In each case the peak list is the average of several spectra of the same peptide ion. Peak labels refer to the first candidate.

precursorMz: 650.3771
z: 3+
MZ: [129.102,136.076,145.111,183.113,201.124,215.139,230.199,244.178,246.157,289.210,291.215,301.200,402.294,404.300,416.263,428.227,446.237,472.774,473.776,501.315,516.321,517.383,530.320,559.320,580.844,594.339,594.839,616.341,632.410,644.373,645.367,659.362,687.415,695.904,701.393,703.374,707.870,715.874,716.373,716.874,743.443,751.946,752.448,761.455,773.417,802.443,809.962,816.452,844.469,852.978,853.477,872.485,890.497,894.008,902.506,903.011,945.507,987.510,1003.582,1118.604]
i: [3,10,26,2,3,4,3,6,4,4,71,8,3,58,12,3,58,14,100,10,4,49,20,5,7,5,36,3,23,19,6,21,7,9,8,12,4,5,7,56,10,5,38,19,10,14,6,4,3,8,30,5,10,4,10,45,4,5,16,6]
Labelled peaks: intact tag 145.111 | b1 244.178 | y1 291.215 | y2 404.300 | b5^2 416.263 | b3-H2O 428.227 | b3 446.237 | b6^2 473.776 | internal-DLK[iTRAQ4plex] 501.315 | y3 517.383 | b7^2 530.320 | b4 559.320 | b8^2 594.839 | internal-DLK[iTRAQ4plex]D 616.341 | y4 632.410 | precursor-H2O^3 644.373 | b9^2 659.362 | y9^2 695.904 | b10-H2O^2 707.870 | b10^2 716.874 | y5-H2O 743.443 | y10^2 752.448 | y5 761.455 | b11^2 773.417 | y11^2 809.962 | y12-H2O^2 844.469 | y12^2 853.477 | y6-H2O 872.485 | y6 890.497 | y7 1003.582 | y8 1118.604
What it could be:
1. [iTRAQ4plex]-VSDLK[iTRAQ4plex]DLEEDILK[iTRAQ4plex] (0.99)
Monoisotopic mass: 1948.1094 Da | Bond coverage: 12 of 12 | Order not shown by the fragments: none

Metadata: Organism of origin: Plasmodium falciparum. Fragmentation method: HCD.